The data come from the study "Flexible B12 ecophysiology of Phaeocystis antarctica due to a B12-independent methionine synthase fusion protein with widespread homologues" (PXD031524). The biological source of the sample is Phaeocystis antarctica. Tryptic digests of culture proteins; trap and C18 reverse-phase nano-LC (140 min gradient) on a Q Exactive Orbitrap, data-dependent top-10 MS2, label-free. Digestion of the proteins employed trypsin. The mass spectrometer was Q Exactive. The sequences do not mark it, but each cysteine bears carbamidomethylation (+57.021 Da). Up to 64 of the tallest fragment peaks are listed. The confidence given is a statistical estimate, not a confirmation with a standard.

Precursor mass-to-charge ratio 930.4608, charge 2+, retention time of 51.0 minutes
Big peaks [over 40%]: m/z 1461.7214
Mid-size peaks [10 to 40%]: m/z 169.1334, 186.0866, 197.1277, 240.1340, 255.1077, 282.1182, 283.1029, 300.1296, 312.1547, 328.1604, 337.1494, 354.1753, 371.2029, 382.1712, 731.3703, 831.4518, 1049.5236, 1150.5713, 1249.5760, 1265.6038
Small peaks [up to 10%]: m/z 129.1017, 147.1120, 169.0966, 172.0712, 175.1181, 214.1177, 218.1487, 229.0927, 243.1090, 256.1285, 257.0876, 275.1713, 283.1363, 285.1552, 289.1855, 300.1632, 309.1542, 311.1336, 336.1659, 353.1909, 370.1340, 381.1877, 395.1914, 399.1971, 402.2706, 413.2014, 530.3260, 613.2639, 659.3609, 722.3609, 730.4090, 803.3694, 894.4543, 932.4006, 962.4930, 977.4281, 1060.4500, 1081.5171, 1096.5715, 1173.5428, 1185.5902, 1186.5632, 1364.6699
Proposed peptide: ANGGVPVDTSMTAEQLAAK - 98%
Formula: C77H130N22O29S
Matched intensity: 71%
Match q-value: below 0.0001
From protein: Uncharacterized protein (PANT1444_LOCUS8361, A0A7S0HLR3)
Protein positions: 124-142
Taxon: Phaeocystis antarctica
Residues whose order the peaks leave open: A1-N2
Explained peaks:
147.1120,y1
218.1487,y2
289.1855,y3
402.2706,y4
530.3260,y5
659.3609,y6
730.4090,y7
831.4518,y8
962.4930,y9
1049.5236,y10
1150.5713,y11
1265.6038,y12
1364.6699,y13
1461.7214,y14
731.3703,y14(2+)
186.0866,b2
243.1090,b3
300.1296,b4
399.1971,b5
129.1017,y1-18
722.3609,y14-18(2+)
282.1182,b4-18
283.1029,b4-17
381.1877,b5-18
382.1712,b5-17
371.2029,a5
169.1334,int. VP-28
172.0712,int. NG
197.1277,int. VP
214.1177,int. GGV
229.0927,int. NGG
312.1547,int. PVD
328.1604,int. NGGV
413.2014,int. PVDT